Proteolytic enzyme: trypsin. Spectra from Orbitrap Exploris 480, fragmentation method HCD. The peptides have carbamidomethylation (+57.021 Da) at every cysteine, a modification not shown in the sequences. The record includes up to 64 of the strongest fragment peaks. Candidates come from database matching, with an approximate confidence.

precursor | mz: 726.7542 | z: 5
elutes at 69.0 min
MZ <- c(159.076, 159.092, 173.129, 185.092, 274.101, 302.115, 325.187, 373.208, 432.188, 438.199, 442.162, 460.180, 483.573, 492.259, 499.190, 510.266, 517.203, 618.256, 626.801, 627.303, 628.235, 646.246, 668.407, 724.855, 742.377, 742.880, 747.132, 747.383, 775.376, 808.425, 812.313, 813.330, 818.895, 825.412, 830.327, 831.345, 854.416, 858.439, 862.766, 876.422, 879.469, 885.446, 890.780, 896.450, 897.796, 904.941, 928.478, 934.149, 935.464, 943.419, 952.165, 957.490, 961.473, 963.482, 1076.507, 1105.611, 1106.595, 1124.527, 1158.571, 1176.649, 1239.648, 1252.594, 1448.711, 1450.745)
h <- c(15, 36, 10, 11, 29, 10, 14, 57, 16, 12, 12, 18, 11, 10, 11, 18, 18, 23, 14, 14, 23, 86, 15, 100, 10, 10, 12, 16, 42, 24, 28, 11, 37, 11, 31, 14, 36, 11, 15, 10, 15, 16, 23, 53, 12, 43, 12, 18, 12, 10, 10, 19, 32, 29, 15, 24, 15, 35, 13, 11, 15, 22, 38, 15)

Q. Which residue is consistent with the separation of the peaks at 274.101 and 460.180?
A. The step is 186.079; tryptophan (W) has residue mass 186.079 and matches it.

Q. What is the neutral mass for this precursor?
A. 3628.735 Da, where the mass equals 5 times (m/z − 1.00728).

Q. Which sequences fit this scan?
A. TGDWGEPSITLRPPNEATASTPVQYWQHHPEK
Certainty: 0.99

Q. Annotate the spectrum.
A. y(3) +PEK = 373.21, y(4) +H = 510.27, y(6) +QH = 775.38, y(7) +W = 961.47, y(8) +Y = 1124.53, y(9) +Q = 1252.59, y(9)(2+) = 626.80, y(11) +PV = 1448.71, y(11)(2+) = 724.86, y(11)(3+) = 483.57, y(13)(2+) +ST = 818.90, y(14)(2+) +A = 854.42, y(15)(2+) +T = 904.94, y(16)(3+) +A = 627.30, y(22)(3+) = 862.77, y(23)(3+) +T = 896.45, y(24)(3+) +I = 934.15, b(2) +TG = 159.08, b(3) +D = 274.10, b(4) +W = 460.18, b(5) +G = 517.20, b(6) +E = 646.25, b(8) +PS = 830.33, b(9) +I = 943.42, y(4)-H2O = 492.26, b(5)-H2O = 499.19, b(6)-H2O = 628.24, b(8)-H2O = 812.31, a(4) = 432.19, a(6) = 618.26, internal PS = 185.09, internal DW = 302.12, internal PVQ = 325.19, internal PPNE = 438.20, internal PSITLR = 668.41, immonium W = 159.09

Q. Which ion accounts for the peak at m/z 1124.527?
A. For m/z 1124.527, the assignment is y(8): the last 8 residues (YWQHHPEK), charge 1+.

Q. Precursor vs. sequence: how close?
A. We calculate m/z 726.7540, so the error is +0.3 ppm.

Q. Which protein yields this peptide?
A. Ankyrin repeat and sterile alpha motif domain-containing protein 1B (Anks1b, P0C6S7), residues 1023 to 1054; it is shared, with other genes numbering 1.